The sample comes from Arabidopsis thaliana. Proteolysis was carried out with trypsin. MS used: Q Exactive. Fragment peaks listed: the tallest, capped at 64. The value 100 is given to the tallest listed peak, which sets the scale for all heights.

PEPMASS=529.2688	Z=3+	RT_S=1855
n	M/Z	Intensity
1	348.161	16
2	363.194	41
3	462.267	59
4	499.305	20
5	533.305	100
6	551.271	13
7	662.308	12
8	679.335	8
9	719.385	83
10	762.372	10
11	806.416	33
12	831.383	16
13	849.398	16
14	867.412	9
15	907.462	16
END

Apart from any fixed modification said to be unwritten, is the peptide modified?
No modifications to list.

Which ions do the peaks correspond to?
[(462.27, "y_4"), (533.31, "y_5"), (551.27, "b_4"), (662.31, "b_5-NH3"), (679.34, "b_5"), (719.39, "y_6"), (762.37, "b_6-H2O"), (806.42, "y_7"), (849.40, "b_7-H2O"), (867.41, "b_7"), (907.46, "y_8")]

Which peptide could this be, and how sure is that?
QHVWQTSWAVSTR (prob. 99%)

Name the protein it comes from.
Proline--tRNA ligase, chloroplastic/mitochondrial (OVA6, Q9FYR6), residues 311 to 323 (other genes whose proteins hold it: 1).

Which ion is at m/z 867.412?
At m/z 867.412: b_7, corresponding to the first 7 residues (QHVWQTS), charge 1+.